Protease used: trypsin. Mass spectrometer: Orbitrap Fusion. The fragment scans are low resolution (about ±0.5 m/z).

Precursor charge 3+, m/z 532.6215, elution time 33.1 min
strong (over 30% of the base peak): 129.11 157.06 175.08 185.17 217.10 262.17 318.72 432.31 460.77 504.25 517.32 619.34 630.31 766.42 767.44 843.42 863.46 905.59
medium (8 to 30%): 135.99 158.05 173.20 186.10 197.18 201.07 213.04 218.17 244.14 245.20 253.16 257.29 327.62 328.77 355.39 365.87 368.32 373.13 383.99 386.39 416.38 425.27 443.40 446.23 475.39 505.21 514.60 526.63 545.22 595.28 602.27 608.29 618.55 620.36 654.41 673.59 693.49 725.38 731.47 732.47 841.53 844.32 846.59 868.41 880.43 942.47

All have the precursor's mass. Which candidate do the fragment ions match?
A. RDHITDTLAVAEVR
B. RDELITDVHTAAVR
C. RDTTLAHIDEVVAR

Answer: B
Match counts for b and y ions: 1 for A, 12 for B and 4 for C.

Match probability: 99%
Ions assigned:
- 129.11: a1
- 157.06: y1-H2O
- 175.08: y1
- 201.07: b3^2
- 244.14: a2
- 373.13: a3
- 416.38: y4
- 517.32: y5
- 526.63: p-H2O^3
- 654.41: y6
- 843.42: b7
- 844.32: b7 M+1
- 868.41: y8
- 942.47: b8